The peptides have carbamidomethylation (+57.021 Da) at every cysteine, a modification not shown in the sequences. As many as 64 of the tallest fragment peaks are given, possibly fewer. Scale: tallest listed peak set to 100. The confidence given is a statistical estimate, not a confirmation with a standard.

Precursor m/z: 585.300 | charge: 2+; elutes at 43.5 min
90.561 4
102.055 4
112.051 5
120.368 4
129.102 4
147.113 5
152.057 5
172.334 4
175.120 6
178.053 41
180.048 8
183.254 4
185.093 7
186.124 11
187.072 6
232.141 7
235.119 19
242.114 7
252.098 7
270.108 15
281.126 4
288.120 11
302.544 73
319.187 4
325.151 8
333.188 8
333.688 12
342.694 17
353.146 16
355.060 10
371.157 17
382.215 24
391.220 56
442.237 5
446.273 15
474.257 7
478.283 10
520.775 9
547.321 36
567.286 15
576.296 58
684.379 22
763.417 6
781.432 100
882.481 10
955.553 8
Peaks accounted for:
m/z 102.055: a1
m/z 175.120: y1
m/z 187.072: b2
m/z 232.141: y2
m/z 235.119: internal PH
m/z 270.108: b3-H2O
m/z 288.120: b3
m/z 333.188: y3
m/z 333.688: y6-H2O++
m/z 342.694: y6++
m/z 371.157: b4-H2O
m/z 382.215: y7-H2O++
m/z 391.220: y7++
m/z 446.273: y4
m/z 520.775: y10++
m/z 547.321: y5
m/z 576.296: precursor-H2O++
m/z 684.379: y6
m/z 763.417: y7-H2O
m/z 781.432: y7
m/z 882.481: y8
Potential peptides:
- EGTTPHTITGR: 99%
Mods: none; Molecular formula: C48H80N16O18; Monoisotopic mass: 1168.5836 Da; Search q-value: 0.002; Protein: Small ribosomal subunit protein uS5 (rpsE, P66578); Protein positions: 78-88; Observed mass: 1168.585 Da; Termini: one end was not made by the enzyme

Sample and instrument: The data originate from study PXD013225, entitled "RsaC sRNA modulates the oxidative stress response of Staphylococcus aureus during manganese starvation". Material from Staphylococcus aureus was analysed. Proteins were subjected to digestion with trypsin.